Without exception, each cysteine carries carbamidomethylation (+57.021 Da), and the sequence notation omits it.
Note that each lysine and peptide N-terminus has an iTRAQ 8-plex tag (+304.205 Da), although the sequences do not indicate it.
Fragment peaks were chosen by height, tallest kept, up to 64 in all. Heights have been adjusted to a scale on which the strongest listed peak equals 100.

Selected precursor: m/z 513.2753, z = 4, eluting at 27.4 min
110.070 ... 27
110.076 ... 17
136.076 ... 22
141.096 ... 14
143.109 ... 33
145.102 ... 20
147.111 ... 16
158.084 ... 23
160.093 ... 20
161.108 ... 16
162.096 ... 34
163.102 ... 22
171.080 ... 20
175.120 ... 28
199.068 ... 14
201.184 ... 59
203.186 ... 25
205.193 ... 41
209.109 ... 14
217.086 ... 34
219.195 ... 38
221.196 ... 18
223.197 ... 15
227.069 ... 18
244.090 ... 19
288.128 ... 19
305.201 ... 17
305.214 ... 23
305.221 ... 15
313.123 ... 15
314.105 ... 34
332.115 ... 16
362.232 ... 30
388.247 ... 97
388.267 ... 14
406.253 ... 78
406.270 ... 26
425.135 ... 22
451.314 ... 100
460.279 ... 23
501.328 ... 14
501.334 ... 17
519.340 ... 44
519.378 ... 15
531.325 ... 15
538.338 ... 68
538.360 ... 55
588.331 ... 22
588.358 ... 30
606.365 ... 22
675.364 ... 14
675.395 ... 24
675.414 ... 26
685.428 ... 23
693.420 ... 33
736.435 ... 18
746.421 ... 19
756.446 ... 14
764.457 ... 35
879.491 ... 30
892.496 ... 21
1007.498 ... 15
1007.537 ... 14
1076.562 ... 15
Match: TLSSAQDSEAAFSK [almost certain]
PTMs: only the fixed ones
Precursor error: -5.8 ppm
Intensity explained: 31%
Backbone bonds with an ion: 11 of 13
Protein: Telomeric repeat-binding factor (TERF2, A0ABI7WAZ8)
Precursor neutral mass: 2049.072 Da
Assigned peaks:
y1: 451.314
y2: 538.360
y3: 685.428
y4: 756.446
b1: 406.253
b2: 519.340
b3: 606.365
b4: 693.420
b5: 764.457
b6: 892.496
b7: 1007.537
b2-18: 501.334
b3-18: 588.358
b4-18: 675.395
b5-18: 746.421
b8-18: 1076.562

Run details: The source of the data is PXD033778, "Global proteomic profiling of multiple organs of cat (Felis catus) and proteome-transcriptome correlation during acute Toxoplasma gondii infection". The sample was prepared from Felis catus. Sample details: time: 7 days post-infection. Proteins were cut into peptides with trypsin. The instrument was TripleTOF 5600.